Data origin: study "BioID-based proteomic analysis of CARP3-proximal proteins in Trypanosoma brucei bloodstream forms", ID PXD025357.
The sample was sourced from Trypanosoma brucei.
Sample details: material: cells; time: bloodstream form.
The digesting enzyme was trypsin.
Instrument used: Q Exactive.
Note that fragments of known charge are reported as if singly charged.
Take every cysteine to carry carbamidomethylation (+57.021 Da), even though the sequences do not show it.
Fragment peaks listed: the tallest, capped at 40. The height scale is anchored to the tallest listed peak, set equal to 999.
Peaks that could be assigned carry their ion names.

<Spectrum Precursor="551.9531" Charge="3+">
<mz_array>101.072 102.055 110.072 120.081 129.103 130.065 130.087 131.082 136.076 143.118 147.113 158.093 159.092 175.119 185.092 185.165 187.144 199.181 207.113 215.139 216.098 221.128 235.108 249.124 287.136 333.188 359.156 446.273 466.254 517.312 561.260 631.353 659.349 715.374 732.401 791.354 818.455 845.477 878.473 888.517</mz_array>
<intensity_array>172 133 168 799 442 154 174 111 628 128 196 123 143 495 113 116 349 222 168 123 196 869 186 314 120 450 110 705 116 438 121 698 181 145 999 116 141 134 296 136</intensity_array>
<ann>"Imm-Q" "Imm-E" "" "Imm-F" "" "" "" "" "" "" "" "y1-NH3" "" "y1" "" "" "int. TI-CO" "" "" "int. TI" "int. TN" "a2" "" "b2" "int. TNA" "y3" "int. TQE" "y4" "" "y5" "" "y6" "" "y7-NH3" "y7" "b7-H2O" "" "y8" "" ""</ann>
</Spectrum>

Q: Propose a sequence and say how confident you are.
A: TFTTQETITNALSAR
Conf.: firm
Alternatives: nothing close

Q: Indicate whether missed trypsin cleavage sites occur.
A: Zero missed sites.

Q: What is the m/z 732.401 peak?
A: The signal at m/z 732.401 corresponds to y7, namely the last 7 residues (TNALSAR), charge 1+.